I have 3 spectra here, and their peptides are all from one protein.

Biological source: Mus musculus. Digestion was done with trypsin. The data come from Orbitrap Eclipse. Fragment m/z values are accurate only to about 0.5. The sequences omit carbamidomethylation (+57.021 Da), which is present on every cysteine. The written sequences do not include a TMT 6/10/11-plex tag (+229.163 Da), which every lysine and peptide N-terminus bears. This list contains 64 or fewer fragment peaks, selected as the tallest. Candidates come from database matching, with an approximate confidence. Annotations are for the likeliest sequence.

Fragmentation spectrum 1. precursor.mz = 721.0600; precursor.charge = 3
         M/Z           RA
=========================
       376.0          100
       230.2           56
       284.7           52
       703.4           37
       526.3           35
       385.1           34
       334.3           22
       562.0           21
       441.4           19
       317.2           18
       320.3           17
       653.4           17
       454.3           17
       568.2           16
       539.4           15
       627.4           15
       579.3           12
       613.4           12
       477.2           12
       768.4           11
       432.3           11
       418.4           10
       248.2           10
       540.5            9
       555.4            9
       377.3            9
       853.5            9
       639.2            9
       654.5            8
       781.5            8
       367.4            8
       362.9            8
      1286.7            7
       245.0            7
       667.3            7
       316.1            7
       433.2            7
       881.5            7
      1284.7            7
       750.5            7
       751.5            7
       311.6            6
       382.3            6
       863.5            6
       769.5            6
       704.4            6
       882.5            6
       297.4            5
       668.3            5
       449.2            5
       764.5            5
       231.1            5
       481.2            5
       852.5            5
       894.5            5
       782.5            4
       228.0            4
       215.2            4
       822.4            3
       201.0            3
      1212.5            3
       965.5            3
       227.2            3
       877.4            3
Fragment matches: 539.4 y2 +YK; 653.4 y3 +N; 781.5 y4 +Q; 852.5 y5 +A; 526.3 y7++ +EA; 317.2 b1 +S; 454.3 b2 +H; 568.2 b3 +N; 284.7 b3++; 667.3 b4 +V; 334.3 b4++; 768.4 b5 +T; 385.1 b5++; 881.5 b6 +L; 441.4 b6++; 555.4 b8++ +ID; 764.5 y4-NH3; 750.5 b5-H2O; 863.5 b6-H2O; 853.5 a6; 654.5 y3 isotope; 769.5 b5 isotope; 782.5 y4 isotope
Candidate: SHNVTLIDEAAQNYK, high

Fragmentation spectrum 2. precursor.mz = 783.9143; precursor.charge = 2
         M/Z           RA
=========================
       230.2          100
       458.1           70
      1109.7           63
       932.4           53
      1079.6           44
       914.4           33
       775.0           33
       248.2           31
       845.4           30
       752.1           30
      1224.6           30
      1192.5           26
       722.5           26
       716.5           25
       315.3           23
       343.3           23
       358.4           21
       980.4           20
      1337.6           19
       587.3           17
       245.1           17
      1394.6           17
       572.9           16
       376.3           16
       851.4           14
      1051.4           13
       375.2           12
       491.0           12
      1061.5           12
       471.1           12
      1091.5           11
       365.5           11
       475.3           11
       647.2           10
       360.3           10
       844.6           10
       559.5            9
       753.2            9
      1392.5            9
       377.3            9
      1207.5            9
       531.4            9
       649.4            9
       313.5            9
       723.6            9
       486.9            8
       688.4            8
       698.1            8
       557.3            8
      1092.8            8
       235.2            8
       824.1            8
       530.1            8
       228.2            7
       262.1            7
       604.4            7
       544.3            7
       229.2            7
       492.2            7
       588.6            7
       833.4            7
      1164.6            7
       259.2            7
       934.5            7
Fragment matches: 262.1 y2 +SR; 375.2 y3 +L; 722.5 y6 +SFL; 851.4 y7 +E; 980.4 y8 +E; 491.0 y8++; 1109.7 y9 +E; 1224.6 y10 +D; 343.3 b1 +L; 458.1 b2 +D; 587.3 b3 +E; 716.5 b4 +E; 845.4 b5 +E; 932.4 b6 +S; 1079.6 b7 +F; 1192.5 b8 +L; 1392.5 b10 +LS; 245.1 y2-NH3; 833.4 y7-H2O; 1091.5 y9-H2O; 1207.5 y10-NH3; 914.4 b6-H2O; 1061.5 b7-H2O; 315.3 a1; 559.5 a3; 688.4 a4; 1164.6 a8; 775.0 precursor-H2O++; 723.6 y6 isotope
Candidate: LDEEESFLLSR, high

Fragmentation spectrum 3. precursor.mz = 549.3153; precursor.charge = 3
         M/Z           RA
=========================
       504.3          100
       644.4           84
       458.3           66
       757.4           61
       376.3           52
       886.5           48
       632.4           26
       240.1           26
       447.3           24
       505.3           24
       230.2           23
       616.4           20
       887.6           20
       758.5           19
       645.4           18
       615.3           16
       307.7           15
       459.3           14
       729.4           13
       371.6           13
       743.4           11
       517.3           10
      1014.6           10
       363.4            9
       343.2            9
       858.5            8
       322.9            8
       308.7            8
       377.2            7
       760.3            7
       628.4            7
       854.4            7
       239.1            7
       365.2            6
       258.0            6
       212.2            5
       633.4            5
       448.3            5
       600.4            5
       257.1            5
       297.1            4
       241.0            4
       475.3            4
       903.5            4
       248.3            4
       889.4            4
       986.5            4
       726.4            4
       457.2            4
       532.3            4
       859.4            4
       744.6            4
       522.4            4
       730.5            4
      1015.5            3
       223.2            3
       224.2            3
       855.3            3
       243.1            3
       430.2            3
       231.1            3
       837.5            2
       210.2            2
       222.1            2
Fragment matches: 376.3 y1 +K; 447.3 y2 +A; 504.3 y3 +G; 632.4 y4 +Q; 889.4 y6 +EQ; 343.2 b1 +L; 458.3 b2 +D; 644.4 b3 +W; 322.9 b3++; 757.4 b4 +L; 886.5 b5 +E; 1014.6 b6 +Q; 600.4 b8++ +QG; 615.3 y4-NH3; 743.4 y5-NH3; 616.4 a3; 729.4 a4; 377.2 y1 isotope; 448.3 y2 isotope; 459.3 b2 isotope; 505.3 y3 isotope; 633.4 y4 isotope; 645.4 b3 isotope; 744.6 y5-NH3 isotope; 758.5 b4 isotope; 887.6 b5 isotope; 1015.5 b6 isotope
Candidate: LDWLEQQGAK, high

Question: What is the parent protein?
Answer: E3 ubiquitin-protein ligase TRIM31 (Trim31, Q8R0K2).

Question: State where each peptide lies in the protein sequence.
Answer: SHNVTLIDEAAQNYK (124-138), LDEEESFLLSR (191-201), LDWLEQQGAK (202-211).

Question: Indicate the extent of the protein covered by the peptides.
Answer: They cover 7% of the protein, 36 of its 507 residues.